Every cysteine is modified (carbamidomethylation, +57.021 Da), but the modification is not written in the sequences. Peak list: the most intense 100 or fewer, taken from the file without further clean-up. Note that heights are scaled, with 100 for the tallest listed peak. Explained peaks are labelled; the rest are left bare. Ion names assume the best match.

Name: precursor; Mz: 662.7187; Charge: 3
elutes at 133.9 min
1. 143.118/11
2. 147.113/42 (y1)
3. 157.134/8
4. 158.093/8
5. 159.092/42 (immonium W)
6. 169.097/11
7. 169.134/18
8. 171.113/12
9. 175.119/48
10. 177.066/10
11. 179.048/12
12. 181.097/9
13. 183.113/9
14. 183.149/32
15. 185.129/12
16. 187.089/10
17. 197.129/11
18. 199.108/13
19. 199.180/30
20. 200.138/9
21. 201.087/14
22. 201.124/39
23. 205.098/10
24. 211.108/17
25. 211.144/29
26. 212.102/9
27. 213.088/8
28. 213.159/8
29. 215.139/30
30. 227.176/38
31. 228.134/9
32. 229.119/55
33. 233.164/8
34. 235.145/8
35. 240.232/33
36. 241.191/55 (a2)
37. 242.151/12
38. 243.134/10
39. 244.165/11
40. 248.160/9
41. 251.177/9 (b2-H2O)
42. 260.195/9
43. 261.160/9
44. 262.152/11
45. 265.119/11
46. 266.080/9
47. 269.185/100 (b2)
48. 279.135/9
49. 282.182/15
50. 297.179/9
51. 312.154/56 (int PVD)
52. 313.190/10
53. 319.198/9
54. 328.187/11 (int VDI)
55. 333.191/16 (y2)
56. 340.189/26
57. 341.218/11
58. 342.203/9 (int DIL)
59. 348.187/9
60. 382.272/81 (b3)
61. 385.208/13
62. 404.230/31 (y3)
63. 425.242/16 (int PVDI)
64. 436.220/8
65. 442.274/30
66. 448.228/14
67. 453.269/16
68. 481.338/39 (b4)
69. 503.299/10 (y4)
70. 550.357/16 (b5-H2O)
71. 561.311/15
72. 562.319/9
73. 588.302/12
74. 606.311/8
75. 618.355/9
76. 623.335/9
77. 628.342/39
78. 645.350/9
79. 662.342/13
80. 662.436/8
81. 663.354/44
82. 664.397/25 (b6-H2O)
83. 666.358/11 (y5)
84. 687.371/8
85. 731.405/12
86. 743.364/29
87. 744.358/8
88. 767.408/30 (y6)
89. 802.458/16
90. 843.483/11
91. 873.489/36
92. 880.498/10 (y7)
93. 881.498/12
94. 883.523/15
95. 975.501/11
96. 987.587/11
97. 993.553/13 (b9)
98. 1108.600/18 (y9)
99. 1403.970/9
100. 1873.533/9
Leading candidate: [Acetyl]-LLIVSNPVDILTYVAWK
Chance of being right: 65%
Could also be: [Acetyl]-LIIVSNPVDILTYVAWK (prob. 25%)
These differ only by I and L, which have the same mass.

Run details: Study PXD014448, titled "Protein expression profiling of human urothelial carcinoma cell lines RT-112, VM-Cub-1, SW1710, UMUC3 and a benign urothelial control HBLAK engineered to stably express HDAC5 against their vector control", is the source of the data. organism=Homo sapiens. Experimental condition: strain: UM-UC-3; material: cultured cells; genotype: HDAC5 overexpression (lentiviral); health: urothelial carcinoma; medium: DMEM GlutaMAX with 10% fetal calf serum. The digesting enzyme was trypsin. Fragmentation: HCD; instrument: Q Exactive.